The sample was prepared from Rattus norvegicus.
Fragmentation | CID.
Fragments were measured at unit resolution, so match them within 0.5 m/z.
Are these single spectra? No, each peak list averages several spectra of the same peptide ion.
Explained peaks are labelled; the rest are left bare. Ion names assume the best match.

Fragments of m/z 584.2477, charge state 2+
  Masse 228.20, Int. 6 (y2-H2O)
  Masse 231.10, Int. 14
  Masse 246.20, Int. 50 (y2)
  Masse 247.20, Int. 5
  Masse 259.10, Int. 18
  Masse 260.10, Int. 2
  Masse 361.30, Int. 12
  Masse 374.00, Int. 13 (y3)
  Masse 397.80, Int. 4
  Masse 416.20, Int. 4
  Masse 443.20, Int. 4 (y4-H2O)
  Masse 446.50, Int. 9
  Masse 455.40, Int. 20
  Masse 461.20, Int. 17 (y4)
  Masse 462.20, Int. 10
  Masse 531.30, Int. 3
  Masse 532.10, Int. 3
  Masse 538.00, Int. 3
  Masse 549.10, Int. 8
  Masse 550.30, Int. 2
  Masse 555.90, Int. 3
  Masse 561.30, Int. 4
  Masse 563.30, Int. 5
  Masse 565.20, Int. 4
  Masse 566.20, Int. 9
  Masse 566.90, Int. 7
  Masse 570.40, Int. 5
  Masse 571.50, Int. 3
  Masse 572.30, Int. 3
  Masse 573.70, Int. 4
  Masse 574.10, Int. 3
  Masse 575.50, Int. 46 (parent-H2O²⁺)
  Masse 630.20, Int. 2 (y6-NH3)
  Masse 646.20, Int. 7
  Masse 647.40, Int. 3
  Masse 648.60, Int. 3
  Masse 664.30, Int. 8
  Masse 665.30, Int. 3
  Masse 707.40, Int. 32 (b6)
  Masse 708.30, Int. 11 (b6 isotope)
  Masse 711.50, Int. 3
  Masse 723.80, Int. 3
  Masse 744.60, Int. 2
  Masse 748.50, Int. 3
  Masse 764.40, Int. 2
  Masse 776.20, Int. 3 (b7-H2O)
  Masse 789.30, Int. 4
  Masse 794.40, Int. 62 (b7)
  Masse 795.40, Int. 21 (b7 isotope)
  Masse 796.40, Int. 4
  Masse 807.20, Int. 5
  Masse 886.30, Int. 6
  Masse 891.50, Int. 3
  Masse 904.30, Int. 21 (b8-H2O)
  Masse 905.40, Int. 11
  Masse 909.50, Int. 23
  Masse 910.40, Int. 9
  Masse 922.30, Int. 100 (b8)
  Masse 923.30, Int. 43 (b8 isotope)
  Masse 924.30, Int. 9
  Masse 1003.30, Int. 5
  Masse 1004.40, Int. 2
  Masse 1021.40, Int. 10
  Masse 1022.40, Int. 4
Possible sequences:
1. MC(cam)TQEGSQAR | likely